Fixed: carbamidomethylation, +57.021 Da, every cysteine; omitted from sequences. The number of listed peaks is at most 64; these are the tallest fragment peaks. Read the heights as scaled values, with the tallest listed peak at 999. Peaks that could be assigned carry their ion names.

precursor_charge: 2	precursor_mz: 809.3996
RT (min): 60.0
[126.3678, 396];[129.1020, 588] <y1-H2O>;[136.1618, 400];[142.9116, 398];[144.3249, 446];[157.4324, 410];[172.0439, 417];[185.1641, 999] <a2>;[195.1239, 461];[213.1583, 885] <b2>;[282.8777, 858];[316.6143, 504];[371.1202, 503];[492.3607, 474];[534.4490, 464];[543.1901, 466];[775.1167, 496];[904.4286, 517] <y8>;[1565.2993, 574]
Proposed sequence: LVEGSDLLNEQDSAK
Reliability: tentative, 60%
Other contenders: anything else, tentative, 40%

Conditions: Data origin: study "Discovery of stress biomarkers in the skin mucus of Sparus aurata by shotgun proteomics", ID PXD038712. The material is from Sparus aurata. Experimental condition: material: skin mucus; treatment: hypoxia. Protein digestion was performed with trypsin. Spectra were acquired on Q Exactive.